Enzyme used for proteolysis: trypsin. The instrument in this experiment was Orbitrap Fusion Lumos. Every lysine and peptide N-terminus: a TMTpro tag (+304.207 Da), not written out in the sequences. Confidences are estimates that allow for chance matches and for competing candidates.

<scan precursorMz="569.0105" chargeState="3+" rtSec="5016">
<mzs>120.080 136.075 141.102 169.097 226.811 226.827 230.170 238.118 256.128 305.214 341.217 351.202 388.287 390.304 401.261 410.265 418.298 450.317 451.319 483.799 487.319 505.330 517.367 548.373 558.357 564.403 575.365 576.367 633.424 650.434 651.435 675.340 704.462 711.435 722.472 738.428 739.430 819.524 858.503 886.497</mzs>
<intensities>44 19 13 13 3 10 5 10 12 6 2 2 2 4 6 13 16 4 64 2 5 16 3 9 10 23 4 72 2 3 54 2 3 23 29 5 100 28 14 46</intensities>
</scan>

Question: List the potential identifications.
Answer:
  LSAYFPASLK: 0.99

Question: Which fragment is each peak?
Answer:
mz,ion
451.319,y1
564.403,y2
651.435,y3
722.472,y4
819.524,y5
410.265,y5 2+
483.799,y6 2+
418.298,b1
505.330,b2
576.367,b3
739.430,b4
886.497,b5
633.424,y3-H2O
704.462,y4-H2O
401.261,y5-H2O 2+
487.319,b2-H2O
558.357,b3-H2O
390.304,a1
548.373,a3
711.435,a4
858.503,a5
141.102,internal-PA-CO
169.097,internal-PA
238.118,internal-PAS-H2O
256.128,internal-PAS
120.080,immonium F
136.075,immonium Y
305.214,whole tag